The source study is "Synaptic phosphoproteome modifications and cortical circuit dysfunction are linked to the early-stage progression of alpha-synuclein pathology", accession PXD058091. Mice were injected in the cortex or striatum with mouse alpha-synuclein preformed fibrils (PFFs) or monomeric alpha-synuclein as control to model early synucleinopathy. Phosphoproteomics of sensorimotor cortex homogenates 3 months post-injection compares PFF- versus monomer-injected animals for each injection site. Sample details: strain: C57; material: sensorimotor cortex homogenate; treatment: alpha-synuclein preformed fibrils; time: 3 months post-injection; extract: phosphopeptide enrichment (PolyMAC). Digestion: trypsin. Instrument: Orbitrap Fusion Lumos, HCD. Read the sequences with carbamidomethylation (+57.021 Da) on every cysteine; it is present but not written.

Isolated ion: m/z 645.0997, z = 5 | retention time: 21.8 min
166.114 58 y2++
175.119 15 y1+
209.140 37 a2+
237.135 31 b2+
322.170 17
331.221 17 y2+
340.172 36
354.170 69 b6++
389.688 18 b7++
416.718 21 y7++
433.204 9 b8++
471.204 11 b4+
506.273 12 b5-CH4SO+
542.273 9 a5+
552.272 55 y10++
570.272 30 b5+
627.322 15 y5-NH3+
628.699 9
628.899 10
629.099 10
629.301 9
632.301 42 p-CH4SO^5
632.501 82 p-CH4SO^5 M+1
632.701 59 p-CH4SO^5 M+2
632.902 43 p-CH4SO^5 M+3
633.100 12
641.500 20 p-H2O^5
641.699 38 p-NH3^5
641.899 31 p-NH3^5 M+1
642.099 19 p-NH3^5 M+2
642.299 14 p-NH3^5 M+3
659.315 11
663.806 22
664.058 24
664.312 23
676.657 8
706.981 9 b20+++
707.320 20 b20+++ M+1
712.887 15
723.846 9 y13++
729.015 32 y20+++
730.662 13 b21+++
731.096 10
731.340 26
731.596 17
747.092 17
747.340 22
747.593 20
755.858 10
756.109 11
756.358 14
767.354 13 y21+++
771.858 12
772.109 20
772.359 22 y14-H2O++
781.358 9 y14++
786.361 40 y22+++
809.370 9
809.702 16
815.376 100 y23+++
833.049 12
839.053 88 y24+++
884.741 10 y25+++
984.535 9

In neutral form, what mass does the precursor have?
(m/z − 1.00728) × 5 = 3220.462 Da.

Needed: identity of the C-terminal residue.
R = arginine.

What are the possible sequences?
1) HVM[+15.9949]SVHASGDASHTARDEVDAAESTPTDRR, 0.99

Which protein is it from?
Band 4.1-like protein 3 (Epb41l3, Q9WV92), residues 701 to 730.

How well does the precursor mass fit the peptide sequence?
m/z (calc) = 645.0983; error = +2.2 ppm.